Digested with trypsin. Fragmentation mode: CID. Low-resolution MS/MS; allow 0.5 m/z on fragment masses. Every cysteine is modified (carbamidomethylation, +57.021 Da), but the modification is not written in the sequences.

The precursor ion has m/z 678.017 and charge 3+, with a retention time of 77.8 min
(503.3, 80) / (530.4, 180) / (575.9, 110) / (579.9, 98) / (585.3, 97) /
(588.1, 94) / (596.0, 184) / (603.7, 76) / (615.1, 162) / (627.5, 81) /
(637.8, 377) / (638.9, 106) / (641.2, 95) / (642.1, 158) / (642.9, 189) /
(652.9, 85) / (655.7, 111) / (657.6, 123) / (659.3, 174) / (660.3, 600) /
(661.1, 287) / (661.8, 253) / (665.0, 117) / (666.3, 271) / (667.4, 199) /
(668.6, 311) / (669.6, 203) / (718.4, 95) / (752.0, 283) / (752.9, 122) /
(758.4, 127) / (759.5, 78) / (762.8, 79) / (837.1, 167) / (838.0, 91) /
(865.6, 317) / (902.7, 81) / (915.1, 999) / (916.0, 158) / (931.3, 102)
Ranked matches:
- GREDVSGEM(ox)ALLVEGLGVGK: 90%
Formula: C85H146N24O31S; Calculated monoisotopic mass: 2031.0307 Da; Cleavages seen: 6 of 19; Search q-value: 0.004; Precursor neutral mass: 2031.029 Da
Assignments: 530.4 = y6, 637.8 = b12 2+, 659.3 = y7, 666.3 = y13 2+, 752.0 = b14 2+, 758.4 = y8, 759.5 = y8 M+1, 865.6 = b17 2+, 915.1 = b18 2+